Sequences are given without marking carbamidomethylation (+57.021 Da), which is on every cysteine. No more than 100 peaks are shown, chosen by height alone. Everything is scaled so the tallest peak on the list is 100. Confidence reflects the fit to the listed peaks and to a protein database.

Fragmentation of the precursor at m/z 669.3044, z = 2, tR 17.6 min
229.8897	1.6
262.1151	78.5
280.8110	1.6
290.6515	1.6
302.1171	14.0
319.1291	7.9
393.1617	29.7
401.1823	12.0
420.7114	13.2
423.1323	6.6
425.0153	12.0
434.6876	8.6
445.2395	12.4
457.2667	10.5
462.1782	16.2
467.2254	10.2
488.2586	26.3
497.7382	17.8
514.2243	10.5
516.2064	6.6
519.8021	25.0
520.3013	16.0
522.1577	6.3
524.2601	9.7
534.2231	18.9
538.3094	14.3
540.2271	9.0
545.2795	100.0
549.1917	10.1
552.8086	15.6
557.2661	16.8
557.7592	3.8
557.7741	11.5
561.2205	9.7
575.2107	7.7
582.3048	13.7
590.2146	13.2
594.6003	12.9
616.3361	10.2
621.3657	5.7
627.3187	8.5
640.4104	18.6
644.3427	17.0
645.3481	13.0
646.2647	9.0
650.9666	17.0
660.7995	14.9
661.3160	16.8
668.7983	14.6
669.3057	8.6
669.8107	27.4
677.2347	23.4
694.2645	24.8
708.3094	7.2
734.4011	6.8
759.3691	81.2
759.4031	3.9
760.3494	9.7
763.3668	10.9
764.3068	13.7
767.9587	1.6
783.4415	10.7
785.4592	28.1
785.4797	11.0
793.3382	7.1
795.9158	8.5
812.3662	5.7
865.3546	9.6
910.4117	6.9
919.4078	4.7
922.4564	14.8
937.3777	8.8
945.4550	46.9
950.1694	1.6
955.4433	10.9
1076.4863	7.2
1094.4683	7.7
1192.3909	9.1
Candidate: FNMWDVGGQQR
How sure: 0.99
Other candidates: none in contention
Formula: C58H84N18O17S | Precursor mass error: -3.0 ppm | Intensity explained: 43% | Bond coverage: 6 of 10 | From protein: ADP-ribosylation factor 3 (ARF3, P40994) | Protein positions: 63-73 | Neutral mass: 1336.594 Da | Order taken from the database: F1-N2, G8-R11
Ions assigned: y5 545.2795 | y7 759.3691 | b2 262.1151 | y8 945.4550 | b3 393.1617 | y4 488.2586 | b5 694.2645 | b5-NH3 677.2347 | y6 644.3427 | precursor-NH3++ 660.7995 | y6 iso1 645.3481 | internal WDV 401.1823 | b4-H2O 561.2205 | precursor++ 669.3057 | y6-NH3 627.3187 | y9 1076.4863 | b6 793.3382

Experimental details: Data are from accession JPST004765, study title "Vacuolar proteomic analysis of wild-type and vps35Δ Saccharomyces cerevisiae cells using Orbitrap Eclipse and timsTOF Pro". Source species: Saccharomyces cerevisiae. Digest: trypsin.